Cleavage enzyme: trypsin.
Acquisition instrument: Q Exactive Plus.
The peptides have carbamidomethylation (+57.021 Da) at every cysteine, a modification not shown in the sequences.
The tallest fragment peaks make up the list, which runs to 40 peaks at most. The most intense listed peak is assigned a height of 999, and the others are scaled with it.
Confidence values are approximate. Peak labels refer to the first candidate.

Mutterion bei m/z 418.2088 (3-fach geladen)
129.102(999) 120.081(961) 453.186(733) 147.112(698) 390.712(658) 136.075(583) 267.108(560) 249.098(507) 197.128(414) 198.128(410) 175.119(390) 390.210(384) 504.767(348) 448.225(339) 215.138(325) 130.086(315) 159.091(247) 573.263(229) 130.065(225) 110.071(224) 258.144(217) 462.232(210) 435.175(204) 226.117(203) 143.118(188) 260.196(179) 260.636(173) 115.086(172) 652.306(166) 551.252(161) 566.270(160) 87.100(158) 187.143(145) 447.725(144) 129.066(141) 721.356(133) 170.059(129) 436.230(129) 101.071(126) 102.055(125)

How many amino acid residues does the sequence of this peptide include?
It contains 9 residues.

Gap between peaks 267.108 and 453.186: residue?
The gap equals 186.078 and corresponds to tryptophan (W), which has a residue mass of 186.079.

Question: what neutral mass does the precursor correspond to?
1251.605 Da. Working: subtract the proton mass 1.00728 from the m/z, then multiply by 3.

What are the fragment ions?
[(147.112, "y1 +K"), (462.232, "y3 +WE"), (267.108, "b2 +EH"), (453.186, "b3 +W"), (566.270, "b4 +L"), (129.102, "y1-H2O"), (130.086, "y1-NH3"), (258.144, "y2-H2O"), (573.263, "y4-NH3"), (249.098, "b2-H2O"), (435.175, "b3-H2O"), (102.055, "a1"), (101.071, "immonium Q"), (110.071, "immonium H"), (159.091, "immonium W")]

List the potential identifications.
1. EHWLPQWEK (99%)

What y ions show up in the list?
y1 and y3.

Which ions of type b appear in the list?
b2, b3 and b4.